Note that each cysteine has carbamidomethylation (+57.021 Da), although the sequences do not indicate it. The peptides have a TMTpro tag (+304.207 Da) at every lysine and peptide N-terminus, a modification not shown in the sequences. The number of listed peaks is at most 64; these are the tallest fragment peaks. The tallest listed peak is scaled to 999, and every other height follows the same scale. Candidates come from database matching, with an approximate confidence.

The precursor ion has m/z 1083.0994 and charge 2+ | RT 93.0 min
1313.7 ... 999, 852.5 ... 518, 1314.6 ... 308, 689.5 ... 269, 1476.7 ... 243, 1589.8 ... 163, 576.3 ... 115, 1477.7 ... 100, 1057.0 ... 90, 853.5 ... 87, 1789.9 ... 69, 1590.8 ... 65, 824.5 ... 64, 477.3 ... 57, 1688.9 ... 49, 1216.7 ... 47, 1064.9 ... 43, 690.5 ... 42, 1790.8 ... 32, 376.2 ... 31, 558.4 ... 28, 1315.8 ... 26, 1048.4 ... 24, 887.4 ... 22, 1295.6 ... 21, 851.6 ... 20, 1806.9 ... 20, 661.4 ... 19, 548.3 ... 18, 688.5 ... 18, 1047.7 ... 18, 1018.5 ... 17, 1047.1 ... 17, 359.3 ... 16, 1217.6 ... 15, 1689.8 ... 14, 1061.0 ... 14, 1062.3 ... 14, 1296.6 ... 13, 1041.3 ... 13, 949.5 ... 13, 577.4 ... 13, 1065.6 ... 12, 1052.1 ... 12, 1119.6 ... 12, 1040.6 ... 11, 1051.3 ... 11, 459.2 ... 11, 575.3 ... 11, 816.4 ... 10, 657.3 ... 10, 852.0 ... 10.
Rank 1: ATVLYPPTMAASAIDLAR
Confidence in the match: 0.99
Other candidates: none close
Matched intensity: 89%; Bonds covered: 9 of 17; Precursor neutral mass: 2164.184 Da
Peak assignments: {"359.3": "y(3)", "376.2": "b(1)", "477.3": "b(2)", "548.3": "a(3)", "558.4": "b(3)-H2O", "576.3": "b(3)", "577.4": "b(3) iso1", "689.5": "b(4)", "690.5": "b(4) iso1", "816.4": "y(8)", "824.5": "a(5)", "852.5": "b(5)", "853.5": "b(5) iso1", "887.4": "y(9)", "949.5": "b(6)", "1216.7": "y(12)", "1217.6": "y(12) iso1", "1295.6": "y(13)-H2O", "1313.7": "y(13)", "1314.6": "y(13) iso1", "1476.7": "y(14)", "1477.7": "y(14) iso1", "1589.8": "y(15)", "1590.8": "y(15) iso1", "1688.9": "y(16)", "1689.8": "y(16) iso1", "1789.9": "y(17)", "1790.8": "y(17) iso1", "1806.9": "b(15)"}

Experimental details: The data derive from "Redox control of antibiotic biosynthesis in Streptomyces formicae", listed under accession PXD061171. Sample species: Streptomyces formicae. Sample details: material: whole-cell biomass; medium: SFM agar; time: 5 days growth. Proteolytic enzyme: trypsin. Instrument: Orbitrap Eclipse; fragmentation: CID. Low-resolution MS/MS; allow 0.5 m/z on fragment masses.